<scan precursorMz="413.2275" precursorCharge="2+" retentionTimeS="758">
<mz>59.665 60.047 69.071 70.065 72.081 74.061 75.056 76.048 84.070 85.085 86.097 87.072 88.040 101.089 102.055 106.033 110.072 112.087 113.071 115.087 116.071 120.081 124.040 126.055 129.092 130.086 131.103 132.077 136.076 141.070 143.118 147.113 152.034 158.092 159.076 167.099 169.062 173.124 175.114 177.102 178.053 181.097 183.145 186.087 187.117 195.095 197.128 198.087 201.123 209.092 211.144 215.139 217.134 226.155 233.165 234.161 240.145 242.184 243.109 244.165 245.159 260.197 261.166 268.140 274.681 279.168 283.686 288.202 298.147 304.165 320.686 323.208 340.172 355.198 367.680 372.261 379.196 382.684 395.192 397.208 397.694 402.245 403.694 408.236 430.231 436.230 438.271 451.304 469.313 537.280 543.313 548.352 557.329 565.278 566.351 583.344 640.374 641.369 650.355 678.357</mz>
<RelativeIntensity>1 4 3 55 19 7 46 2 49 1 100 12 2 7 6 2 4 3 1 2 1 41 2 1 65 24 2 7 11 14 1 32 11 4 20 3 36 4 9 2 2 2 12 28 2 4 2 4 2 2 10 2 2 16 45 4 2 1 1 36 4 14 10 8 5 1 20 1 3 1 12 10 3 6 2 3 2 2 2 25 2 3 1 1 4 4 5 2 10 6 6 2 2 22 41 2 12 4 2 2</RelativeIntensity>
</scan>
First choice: GQPLE(cam)PK [probable, 85%]
Modifications: carbamidomethylation on E5; Elemental formula: C36H60N10O12; Calculated monoisotopic mass: 824.4392 Da; Precursor error: +1.5 ppm; Backbone bonds with an ion: 5 of 6; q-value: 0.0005; Order not fixed by the main ion series: G1-Q2
Peak identities: 147.113 is y1 +K | 244.165 is y2 +P | 430.231 is y3 +E(cam) | 543.313 is y4 +L | 640.374 is y5 +P | 320.686 is y5²⁺ | 186.087 is b2 +GQ | 130.086 is y1-NH3 | 226.155 is y2-H2O | 169.062 is b2-NH3 | 379.196 is b4-NH3 | 158.092 is a2 | 397.208 is internal PLE(cam) | 70.065 is immonium P | 86.097 is immonium L/I

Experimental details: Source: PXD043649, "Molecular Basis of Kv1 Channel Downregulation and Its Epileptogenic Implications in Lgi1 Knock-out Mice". Material from Mus musculus was analysed. Sample details: extract: anti-Kv1.2 immunoprecipitate (CHAPS-solubilised). Enzyme: trypsin. Spectrometer: Q Exactive.